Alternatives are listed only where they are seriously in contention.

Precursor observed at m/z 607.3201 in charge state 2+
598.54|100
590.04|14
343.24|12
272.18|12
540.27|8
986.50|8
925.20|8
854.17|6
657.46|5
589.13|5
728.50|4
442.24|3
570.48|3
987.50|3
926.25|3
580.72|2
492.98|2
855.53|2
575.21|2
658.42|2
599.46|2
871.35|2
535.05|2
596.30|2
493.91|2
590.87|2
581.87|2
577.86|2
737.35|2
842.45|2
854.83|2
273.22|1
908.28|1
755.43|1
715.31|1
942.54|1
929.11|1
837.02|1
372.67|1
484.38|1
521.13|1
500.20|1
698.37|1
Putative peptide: QVGSNASQVAPR - secure
Modified residues: none; Chemical formula: C49H84N18O18; Share of listed intensity explained: 68%; Cleavages seen: 7 of 11; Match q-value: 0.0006; Protein match: RRM domain-containing protein (Tb10.61.3120, Q388L9); Residues: 109-120; Neutral mass: 1212.626 Da; Order taken from the database: Q1-V2, G3-N5, P11-R12
Peak identities: 598.54 [p-H2O++], 343.24 [y3], 272.18 [y2], 540.27 [b6-NH3], 986.50 [y10], 657.46 [y6], 728.50 [y7], 442.24 [y4], 570.48 [y5], 987.50 [y10 isotope], 658.42 [y6 isotope], 871.35 [b9]

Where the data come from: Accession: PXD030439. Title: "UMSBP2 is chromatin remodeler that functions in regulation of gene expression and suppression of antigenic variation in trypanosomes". The sample derives from Trypanosoma brucei. Conditions of this sample: material: cell lysate; treatment: affinity pull-down with TbUMSBP2 bait; extract: high-salt eluate, SDS-PAGE gel band, tryptic digest. The protein sample was treated with trypsin for digestion. Note that the data were acquired on LTQ Orbitrap with CID fragmentation. Low-resolution MS/MS; allow 0.5 m/z on fragment masses.